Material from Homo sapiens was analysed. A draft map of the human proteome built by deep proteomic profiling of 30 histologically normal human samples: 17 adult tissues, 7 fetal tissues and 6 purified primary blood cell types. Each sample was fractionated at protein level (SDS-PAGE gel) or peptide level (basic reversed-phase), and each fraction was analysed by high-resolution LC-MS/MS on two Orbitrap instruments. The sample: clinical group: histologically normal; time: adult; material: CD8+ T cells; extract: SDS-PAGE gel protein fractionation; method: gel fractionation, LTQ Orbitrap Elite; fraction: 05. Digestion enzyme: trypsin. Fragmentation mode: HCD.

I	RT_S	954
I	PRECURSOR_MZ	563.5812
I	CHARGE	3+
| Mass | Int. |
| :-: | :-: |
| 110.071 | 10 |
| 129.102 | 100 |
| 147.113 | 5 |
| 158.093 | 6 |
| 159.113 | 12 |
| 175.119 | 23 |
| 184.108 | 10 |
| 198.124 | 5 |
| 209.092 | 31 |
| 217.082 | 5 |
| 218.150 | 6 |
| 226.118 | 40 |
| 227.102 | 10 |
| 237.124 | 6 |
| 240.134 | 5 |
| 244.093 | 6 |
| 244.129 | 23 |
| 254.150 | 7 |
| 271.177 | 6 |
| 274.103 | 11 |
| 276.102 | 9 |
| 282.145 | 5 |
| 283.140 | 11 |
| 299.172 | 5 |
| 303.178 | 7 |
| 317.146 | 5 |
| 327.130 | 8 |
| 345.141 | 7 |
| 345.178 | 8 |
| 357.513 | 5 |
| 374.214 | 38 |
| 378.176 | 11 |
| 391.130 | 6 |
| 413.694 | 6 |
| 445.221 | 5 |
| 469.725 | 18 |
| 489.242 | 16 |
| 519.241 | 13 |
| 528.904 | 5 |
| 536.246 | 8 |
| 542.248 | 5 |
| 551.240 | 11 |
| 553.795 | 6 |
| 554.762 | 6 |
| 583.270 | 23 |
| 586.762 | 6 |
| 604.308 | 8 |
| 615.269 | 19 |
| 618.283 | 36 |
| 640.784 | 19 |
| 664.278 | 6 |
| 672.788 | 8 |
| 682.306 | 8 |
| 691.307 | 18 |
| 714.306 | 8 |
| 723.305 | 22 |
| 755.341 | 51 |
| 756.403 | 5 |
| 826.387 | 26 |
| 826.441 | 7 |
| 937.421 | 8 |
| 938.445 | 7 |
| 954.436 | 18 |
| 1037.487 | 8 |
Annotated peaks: [(175.12, "y1+"), (303.18, "y2+"), (374.21, "y3+"), (489.24, "y4+"), (618.28, "y5+"), (755.34, "y6+"), (378.18, "y6++"), (826.39, "y7+"), (413.69, "y7++"), (954.44, "y8+"), (551.24, "y9++"), (586.76, "y10++"), (615.27, "y11++"), (672.79, "y12++"), (723.31, "y13++"), (244.13, "b2+"), (345.18, "b3+"), (158.09, "y1-NH3+"), (937.42, "y8-NH3+"), (519.24, "y9-CH4SO++"), (554.76, "y10-CH4SO++"), (583.27, "y11-CH4SO++"), (640.78, "y12-CH4SO++"), (664.28, "y12-NH3++"), (691.31, "y13-CH4SO++"), (714.31, "y13-H2O++"), (226.12, "b2-H2O+"), (227.10, "b2-NH3+"), (542.25, "parent-CH4SO+++"), (217.08, "TD internal"), (244.09, "DGA internal"), (274.10, "TDG internal"), (276.10, "M[Oxidation]Q internal"), (345.14, "TDGA internal"), (391.13, "DGAM[Oxidation] internal"), (110.07, "imm(H)")]
Proposed peptides:
* DKTDGAM[Oxidation]QAHEDAQR: confident
Formula: C65H105N23O28S
Bond coverage: 13 of 14
Source protein: Rootletin (CROCC, Q5TZA2)
Residues whose order the peaks leave open: D1-K2